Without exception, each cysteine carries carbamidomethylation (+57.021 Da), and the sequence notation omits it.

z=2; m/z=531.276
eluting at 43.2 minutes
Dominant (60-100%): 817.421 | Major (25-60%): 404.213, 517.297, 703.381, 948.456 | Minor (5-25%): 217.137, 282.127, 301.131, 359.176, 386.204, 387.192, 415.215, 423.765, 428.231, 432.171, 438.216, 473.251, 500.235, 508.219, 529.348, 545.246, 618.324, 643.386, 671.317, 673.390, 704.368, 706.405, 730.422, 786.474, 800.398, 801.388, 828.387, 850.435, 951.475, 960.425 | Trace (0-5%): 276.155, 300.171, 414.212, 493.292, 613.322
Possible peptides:
* LMNWIQEK 99%
Mods: none | Formula: C48H76N12O13S | Calculated monoisotopic mass: 1060.5376 Da | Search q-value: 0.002 | Stretches of unproven order: E7-K8
Fragment ions: 217.14: a2; 276.16: y2; 300.17: int. WI; 301.13: int. NW; 359.18: b3; 386.20: y3-H2O; 387.19: y3-NH3; 404.21: y3; 414.21: int. NWI; 428.23: int. WIQ; 432.17: int. MNW; 517.30: y4; 545.25: b4; 703.38: y5; 800.40: y6-NH3; 817.42: y6; 948.46: y7

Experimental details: Derived from Adineta vaga. The sample: material: whole animal soluble protein extract. The protease here was trypsin. Instrument: timsTOF Pro.